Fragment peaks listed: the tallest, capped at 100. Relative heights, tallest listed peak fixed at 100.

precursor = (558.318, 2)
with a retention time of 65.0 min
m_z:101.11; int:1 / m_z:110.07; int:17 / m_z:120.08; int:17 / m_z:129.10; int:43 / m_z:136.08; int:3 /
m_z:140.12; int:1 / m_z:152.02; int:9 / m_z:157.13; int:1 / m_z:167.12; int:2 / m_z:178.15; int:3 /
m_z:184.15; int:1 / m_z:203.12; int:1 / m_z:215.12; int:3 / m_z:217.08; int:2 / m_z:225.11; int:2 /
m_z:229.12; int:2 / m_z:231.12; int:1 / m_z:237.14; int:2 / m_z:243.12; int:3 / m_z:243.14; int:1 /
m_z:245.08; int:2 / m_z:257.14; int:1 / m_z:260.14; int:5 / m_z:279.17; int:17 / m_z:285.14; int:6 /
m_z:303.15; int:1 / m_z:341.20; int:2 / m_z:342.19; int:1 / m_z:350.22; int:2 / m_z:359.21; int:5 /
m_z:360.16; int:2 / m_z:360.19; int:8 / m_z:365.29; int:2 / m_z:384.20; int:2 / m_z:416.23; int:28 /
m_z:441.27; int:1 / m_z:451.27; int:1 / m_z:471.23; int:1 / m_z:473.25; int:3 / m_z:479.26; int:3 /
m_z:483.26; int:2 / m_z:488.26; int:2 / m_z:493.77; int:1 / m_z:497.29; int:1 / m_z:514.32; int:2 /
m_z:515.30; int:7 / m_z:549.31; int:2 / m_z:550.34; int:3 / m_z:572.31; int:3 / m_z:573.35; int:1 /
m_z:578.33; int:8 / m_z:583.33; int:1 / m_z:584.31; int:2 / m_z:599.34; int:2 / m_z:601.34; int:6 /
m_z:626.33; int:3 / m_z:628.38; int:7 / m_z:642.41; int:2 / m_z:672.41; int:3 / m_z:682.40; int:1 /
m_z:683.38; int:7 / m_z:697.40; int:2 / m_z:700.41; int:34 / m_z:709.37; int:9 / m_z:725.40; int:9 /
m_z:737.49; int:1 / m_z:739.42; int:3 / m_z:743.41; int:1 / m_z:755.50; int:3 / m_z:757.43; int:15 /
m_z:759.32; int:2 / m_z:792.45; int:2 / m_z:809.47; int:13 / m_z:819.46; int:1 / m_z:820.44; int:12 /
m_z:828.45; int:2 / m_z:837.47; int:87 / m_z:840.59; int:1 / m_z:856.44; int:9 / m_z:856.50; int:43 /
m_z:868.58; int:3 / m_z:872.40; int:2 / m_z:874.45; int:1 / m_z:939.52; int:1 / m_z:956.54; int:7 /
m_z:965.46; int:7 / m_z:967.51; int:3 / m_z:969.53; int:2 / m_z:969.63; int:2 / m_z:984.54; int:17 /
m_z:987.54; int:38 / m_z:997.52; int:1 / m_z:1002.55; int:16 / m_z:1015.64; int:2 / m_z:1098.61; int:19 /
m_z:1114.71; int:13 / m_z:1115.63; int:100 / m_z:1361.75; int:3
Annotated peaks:
a1: 101.11
imm H: 110.07
imm F: 120.08
internal MV-CO: 203.12
internal VE: 229.12
internal MV: 231.12
internal VH: 237.14
b2-NH3: 243.12
internal EL: 243.14
internal HF-CO: 257.14
b2: 260.14
y2: 279.17
internal HF: 285.14
b3-H2O: 341.20
b3-NH3: 342.19
internal LVH: 350.22
b3: 359.21
internal MVE: 360.16
internal VHF: 384.20
y3: 416.23
internal VELV: 441.27
b4-NH3: 471.23
internal MVEL: 473.25
internal ELVH: 479.26
b4: 488.26
y4-H2O: 497.29
y4: 515.30
prec-H2O 2+: 549.31
a5: 573.35
b5-H2O: 583.33
b5-NH3: 584.31
b5: 601.34
y5: 628.38
a6: 672.41
b6-H2O: 682.40
b6-NH3: 683.38
b6: 700.41
y6-H2O: 739.42
y6: 757.43
a7: 809.47
b7-H2O: 819.46
b7-NH3: 820.44
b7: 837.47
y7: 856.50
a8: 956.54
b8-NH3: 967.51
y8-H2O: 969.53
b8: 984.54
y8: 987.54
prec: 1115.63
Peptide call: KMVELVHFL
ID confidence: 0.99
Intensity explained: 71%; Bonds covered: 8 of 8; Protein: Melanoma-associated antigen 2 (MAGEA2, P43356); Protein positions: 112-120; Precursor neutral mass: 1114.621 Da; Residues whose order the peaks leave open: none

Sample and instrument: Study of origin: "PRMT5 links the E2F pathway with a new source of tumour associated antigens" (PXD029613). Sample from Homo sapiens. The sample: strain: HCT116; material: colon cancer cells. Enzyme: none (no digestion step). Instrument for these spectra: Orbitrap Fusion Lumos.